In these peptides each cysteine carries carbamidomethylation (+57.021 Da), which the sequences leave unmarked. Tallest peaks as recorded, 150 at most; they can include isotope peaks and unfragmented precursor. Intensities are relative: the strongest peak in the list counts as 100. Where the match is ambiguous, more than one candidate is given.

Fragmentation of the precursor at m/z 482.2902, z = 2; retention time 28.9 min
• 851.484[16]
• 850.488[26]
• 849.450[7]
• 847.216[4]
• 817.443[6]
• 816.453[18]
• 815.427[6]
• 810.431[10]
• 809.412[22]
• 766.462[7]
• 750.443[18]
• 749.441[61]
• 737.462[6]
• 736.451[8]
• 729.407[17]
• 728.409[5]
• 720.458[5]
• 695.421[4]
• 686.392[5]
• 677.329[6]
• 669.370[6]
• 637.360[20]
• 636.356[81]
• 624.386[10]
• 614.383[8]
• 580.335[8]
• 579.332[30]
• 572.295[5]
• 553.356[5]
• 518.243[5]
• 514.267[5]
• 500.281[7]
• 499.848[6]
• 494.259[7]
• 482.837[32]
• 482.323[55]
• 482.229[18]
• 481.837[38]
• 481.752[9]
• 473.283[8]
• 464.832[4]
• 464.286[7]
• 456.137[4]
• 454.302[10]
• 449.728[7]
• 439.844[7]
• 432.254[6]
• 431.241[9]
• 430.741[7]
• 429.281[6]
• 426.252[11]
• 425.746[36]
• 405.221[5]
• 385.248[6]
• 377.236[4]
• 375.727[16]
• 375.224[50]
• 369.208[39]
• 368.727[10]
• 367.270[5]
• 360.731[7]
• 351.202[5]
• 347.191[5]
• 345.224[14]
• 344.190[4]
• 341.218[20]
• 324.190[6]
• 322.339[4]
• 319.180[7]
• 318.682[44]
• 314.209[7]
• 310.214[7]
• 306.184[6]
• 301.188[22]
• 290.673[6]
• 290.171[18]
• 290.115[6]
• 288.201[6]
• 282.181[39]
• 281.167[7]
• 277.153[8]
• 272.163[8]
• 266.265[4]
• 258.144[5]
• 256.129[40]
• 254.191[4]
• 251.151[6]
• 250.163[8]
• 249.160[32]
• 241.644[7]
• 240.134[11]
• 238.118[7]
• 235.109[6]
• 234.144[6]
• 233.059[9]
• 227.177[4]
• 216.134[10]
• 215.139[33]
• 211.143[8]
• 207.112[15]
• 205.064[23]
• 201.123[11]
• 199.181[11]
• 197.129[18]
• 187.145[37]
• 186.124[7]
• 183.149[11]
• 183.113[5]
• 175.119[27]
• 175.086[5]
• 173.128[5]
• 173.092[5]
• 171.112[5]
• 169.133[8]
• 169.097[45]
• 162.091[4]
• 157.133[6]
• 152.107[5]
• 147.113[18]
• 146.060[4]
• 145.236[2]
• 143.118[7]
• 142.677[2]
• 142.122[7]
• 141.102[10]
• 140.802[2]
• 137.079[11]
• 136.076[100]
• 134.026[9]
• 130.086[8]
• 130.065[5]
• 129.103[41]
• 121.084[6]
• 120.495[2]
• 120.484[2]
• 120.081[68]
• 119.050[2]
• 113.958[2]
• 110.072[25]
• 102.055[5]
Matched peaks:
- y1 +R, 175.119
- y2 +I, 288.201
- y3 +G, 345.224
- y4 2+ +H, 241.644
- y5 +P, 579.332
- y5 2+, 290.171
- y6 +G, 636.356
- y6 2+, 318.682
- y7 +L, 749.441
- y7 2+, 375.224
- y8 +T, 850.488
- y8 2+, 425.746
- b2 +LT, 215.139
- b4 +LG, 385.248
- b2-H2O, 197.129
- b3-H2O, 310.214
- b5-H2O, 464.286
- a2, 187.145
- p-H2O 2+, 473.283
- internal TLG, 272.163
- internal LGPH, 405.221
- imm H, 110.072
- y5 2+ iso1, 290.673
- y7 2+ iso1, 375.727
- y8 2+ iso1, 426.252
- y5 iso1, 580.335
- y6 iso1, 637.360
- y7 iso1, 750.443
- y8 iso1, 851.484
Peptide: LTLGPHGIR, probability 99%
Formula: C43H74N14O11
Monoisotopic mass: 962.5661 Da
Mass error: -0.3 ppm
Explained intensity: 34%
Cleavages seen: 8 of 8
Neutral mass: 962.566 Da

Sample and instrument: Conditions of this sample: run type: standard. Spectra were acquired by HCD fragmentation. Source: synthetic peptides.